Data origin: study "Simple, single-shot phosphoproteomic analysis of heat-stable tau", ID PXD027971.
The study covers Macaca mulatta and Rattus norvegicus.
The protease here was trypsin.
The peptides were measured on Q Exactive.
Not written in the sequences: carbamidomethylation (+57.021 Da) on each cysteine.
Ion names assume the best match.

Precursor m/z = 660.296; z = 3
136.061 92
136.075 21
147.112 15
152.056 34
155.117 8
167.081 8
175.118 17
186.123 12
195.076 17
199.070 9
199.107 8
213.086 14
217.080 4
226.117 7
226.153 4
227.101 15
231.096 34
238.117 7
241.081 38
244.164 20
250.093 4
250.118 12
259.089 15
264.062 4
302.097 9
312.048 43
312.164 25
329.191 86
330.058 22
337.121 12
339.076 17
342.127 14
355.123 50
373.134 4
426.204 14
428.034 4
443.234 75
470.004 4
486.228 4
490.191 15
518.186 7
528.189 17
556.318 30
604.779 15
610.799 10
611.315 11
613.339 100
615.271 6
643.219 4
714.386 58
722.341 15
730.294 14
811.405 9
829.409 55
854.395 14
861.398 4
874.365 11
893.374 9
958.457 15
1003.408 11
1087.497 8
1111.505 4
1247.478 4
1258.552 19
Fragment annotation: 136.075 (imm(Y)) | 175.118 (y1) | 186.123 (internal GK) | 199.070 (internal DT-H2O) | 217.080 (internal DT) | 231.096 (a2) | 241.081 (b2-H2O) | 259.089 (b2) | 312.164 (y3-NH3) | 329.191 (y3) | 355.123 (b3-H2O) | 373.134 (b3) | 426.204 (y4-NH3) | 443.234 (y4) | 518.186 (b4-H2O) | 556.318 (y5) | 613.339 (y6) | 714.386 (y7) | 722.341 (y14^2) | 811.405 (y8-H2O) | 829.409 (y8) | 874.365 (b16^2) | 958.457 (y9) | 1003.408 (b9-H2O) | 1087.497 (y10) | 1247.478 (b11-H2O) | 1258.552 (y12)
Likeliest peptide: EENYGKGNEEDTGLNPGR (firm)
Modified residues: none
Molecular formula: C80H123N25O34
Theoretical neutral mass: 1977.8664 Da
Bond coverage: 14 of 17
Protein: Receptor-type tyrosine-protein phosphatase zeta (Ptprz1, Q62656)
Species: Rattus norvegicus
Precursor neutral mass: 1977.866 Da